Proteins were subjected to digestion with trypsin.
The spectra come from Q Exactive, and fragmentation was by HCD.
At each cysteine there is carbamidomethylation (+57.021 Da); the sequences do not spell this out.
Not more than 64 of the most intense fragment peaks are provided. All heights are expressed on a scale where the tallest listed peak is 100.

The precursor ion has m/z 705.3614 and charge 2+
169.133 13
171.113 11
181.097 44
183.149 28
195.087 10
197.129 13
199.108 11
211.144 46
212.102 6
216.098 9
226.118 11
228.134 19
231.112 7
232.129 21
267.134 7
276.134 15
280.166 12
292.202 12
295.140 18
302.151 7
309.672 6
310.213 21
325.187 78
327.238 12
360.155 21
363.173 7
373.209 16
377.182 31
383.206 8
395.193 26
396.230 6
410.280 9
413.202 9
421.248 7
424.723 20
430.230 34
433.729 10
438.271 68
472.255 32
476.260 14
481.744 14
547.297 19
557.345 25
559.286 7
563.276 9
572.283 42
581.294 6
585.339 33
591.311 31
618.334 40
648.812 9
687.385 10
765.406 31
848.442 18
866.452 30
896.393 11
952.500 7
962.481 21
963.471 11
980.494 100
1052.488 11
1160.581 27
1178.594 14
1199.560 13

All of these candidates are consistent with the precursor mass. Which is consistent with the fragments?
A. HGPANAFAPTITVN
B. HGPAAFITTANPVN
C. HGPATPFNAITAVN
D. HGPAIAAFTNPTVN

D
Series b and y, matched ions: 4 for A, 5 for B, 4 for C and 14 for D.

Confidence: very high
Identified fragments:
232.13	y2
430.23	y4
195.09	b2
363.17	b4
476.26	b5
547.30	b6
618.33	b7
309.67	b7(2+)
765.41	b8
383.21	b8(2+)
866.45	b9
433.73	b9(2+)
980.49	b10
1178.59	b12
413.20	y4-NH3
848.44	b9-H2O
424.72	b9-H2O(2+)
962.48	b10-H2O
963.47	b10-NH3
481.74	b10-H2O(2+)
1160.58	b12-H2O
581.29	b12-NH3(2+)
952.50	a10
226.12	int GPA